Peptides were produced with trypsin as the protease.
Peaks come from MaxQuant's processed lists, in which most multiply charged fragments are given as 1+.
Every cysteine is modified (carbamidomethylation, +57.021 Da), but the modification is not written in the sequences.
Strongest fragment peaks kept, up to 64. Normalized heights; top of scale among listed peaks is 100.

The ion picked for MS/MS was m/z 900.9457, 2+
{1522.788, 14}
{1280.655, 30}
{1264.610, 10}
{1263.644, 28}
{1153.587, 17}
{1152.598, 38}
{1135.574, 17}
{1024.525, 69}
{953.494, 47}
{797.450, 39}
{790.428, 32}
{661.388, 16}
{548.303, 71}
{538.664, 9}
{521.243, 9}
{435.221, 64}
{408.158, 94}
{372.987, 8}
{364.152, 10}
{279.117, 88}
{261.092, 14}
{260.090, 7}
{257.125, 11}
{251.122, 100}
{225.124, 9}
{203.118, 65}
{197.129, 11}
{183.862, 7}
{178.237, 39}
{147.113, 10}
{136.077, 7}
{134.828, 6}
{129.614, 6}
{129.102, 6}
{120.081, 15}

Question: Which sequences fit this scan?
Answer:
  FMEIQQAYEILSNSK (99%)

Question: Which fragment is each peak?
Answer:
- y1, 147.113
- y4, 435.221
- y5, 548.303
- y6, 661.388
- y7, 790.428
- y8, 953.494
- y9, 1024.525
- y10, 1152.598
- y11, 1280.655
- y13, 1522.788
- b2, 279.117
- b3, 408.158
- b4, 521.243
- y1-H2O, 129.102
- y10-NH3, 1135.574
- a2, 251.122
- internal-QQ, 257.125
- internal-ME, 261.092
- internal-AYE, 364.152
- imm F, 120.081
- imm Y, 136.077

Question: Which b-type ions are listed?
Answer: b2, b3 and b4.

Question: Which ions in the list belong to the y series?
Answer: y1, y4, y5, y6, y7, y8, y9, y10, y11 and y13.